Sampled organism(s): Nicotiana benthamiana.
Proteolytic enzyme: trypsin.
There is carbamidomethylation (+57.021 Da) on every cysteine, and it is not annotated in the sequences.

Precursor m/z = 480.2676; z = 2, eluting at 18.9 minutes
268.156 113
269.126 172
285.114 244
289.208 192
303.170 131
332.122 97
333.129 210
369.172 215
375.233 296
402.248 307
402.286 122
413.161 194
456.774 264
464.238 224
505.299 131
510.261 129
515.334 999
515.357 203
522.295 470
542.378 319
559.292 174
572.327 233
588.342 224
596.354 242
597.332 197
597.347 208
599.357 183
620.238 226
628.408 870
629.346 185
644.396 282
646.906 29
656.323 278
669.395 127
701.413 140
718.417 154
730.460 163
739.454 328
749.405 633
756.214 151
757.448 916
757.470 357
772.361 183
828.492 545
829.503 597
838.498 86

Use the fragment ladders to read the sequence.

The neutral mass of the precursor (m/z 480.2676, 2+) is 958.521 Da.

The y-ion series, read from the C-terminus, with a start of 19.018 (water plus a proton):
y2 303.170: +284.152 = a gap consistent with Q + R
y3 402.248: +99.078 = V
y4 515.334: +113.086 = L/I
y5 628.408: +113.074 = L/I
y6 757.448: +129.040 = E
y7 828.492: +71.044 = A
From the final y ion to the full peptide (MH+): 131.04 = M

What the steps support is MAELLV(284.152 Da); they leave the rest open. L is written for L/I.

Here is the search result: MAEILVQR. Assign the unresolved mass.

Gap 284.152 -> QR (284.160)
Its calculated mass is 958.527 Da, and the precursor gives 958.521.

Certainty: 0.99
Ions assigned: 303.17 (y2); 402.25 (y3); 515.33 (y4); 628.41 (y5); 757.45 (y6); 828.49 (y7); 332.12 (b3); 739.45 (y6-18)